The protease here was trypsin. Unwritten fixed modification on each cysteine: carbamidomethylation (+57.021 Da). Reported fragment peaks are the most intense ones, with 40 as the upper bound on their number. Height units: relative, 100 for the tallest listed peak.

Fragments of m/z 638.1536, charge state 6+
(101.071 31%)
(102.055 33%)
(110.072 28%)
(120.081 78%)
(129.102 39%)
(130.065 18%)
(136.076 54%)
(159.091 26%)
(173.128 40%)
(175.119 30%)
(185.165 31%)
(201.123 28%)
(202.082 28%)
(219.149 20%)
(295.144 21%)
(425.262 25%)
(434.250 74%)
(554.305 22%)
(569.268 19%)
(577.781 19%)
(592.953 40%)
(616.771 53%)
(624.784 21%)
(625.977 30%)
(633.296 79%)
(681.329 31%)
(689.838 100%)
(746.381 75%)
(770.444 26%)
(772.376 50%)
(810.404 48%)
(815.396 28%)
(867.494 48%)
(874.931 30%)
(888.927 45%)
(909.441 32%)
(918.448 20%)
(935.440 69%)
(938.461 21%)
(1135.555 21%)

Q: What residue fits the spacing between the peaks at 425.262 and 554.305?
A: The distance between the peaks is 129.043, which fits the residue mass of glutamate (E), 129.043.

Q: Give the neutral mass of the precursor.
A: The calculation (m/z − 1.00728) × 6 returns 3822.878 Da.

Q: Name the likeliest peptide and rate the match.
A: SNIDRLEGDHQLLQESLVFDNKHTVYSMEHIR - almost certain, 99%

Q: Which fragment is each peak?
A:
101.071 → imm(Q)
102.055 → imm(E)
110.072 → imm(H)
120.081 → imm(F)
136.076 → imm(Y)
173.128 → internal-SL-CO
175.119 → y1
201.123 → internal-SL
202.082 → b2
425.262 → y3
554.305 → y4
569.268 → b10^2+
592.953 → y14^3+
624.784 → b11-NH3^2+
625.977 → y15^3+
633.296 → b11^2+
681.329 → b12-NH3^2+
689.838 → b12^2+
746.381 → b13^2+
772.376 → y6
810.404 → b14^2+
815.396 → y13^2+
874.931 → b15^2+
888.927 → y14^2+
909.441 → b16-H2O^2+
918.448 → b16^2+
935.440 → y7
938.461 → y15^2+
1135.555 → y9